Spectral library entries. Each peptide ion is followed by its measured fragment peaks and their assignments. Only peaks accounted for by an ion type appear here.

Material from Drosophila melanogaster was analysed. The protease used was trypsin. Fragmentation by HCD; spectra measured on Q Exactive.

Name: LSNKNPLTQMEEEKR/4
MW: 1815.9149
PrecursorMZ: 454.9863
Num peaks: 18
101.071 436 imm(Q)
102.055 480 imm(E)
104.053 465 imm(M)
173.128 744 a2
175.119 999 y1
183.112 247 b2-H2O
201.123 961 b2
303.213 364 y2
319.169 199 b6-NH3 2+
432.254 165 y3
466.215 234 y7-H2O 2+
466.709 303 y7-NH3 2+
525.749 267 y8 2+
557.302 710 b5
561.299 334 y4
630.813 168 y10 2+
690.341 484 y5
821.379 949 y6
Confidence in the match: firm, 99%

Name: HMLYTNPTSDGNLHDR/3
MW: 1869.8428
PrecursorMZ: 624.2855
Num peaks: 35
110.071 999 imm(H)
136.075 482 imm(Y)
171.112 416 int. PT-CO
175.118 608 y1
181.096 102 int. PT-H2O
199.107 129 int. PT
216.097 98 int. TN
217.136 69 int. ML-CO
241.111 114 a2
245.130 82 int. ML
249.159 149 int. LY-CO
269.106 692 b2
277.154 167 int. LY
290.145 150 y2
314.648 83 b5-H2O 2+
356.179 86 y6 2+
364.179 315 b3-H2O
382.189 313 b3
427.202 263 y3
517.258 87 a4
540.291 154 y4
545.251 233 b4
556.258 171 y10 2+
609.260 68 b11 2+
628.288 216 b5-H2O
646.303 121 b5
694.318 68 y6-NH3
711.349 579 y6
742.332 186 b6-H2O
760.341 416 b6
826.377 273 y7
896.390 72 y8-NH3
913.409 798 y8
1014.454 259 y9
1111.508 231 y10
Confidence in the match: firm, 99%

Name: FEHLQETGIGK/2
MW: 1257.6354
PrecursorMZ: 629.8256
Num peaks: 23
101.071 189 imm(Q)
102.055 83 imm(E)
110.072 577 imm(H)
120.081 326 imm(F)
129.102 999 y1-H2O
130.086 259 y1-NH3
147.113 446 y1
186.124 118 y2-H2O
187.108 84 y2-NH3
204.134 337 y2
249.123 79 a2
374.239 53 y4
396.166 55 b3-H2O
414.177 254 b3
475.289 78 y5
491.769 235 y9 2+
527.260 69 b4
604.334 50 y6
715.359 80 y7-NH3
732.391 87 y7
845.473 127 y8
942.422 56 b8
982.521 77 y9
Confidence in the match: firm, 99%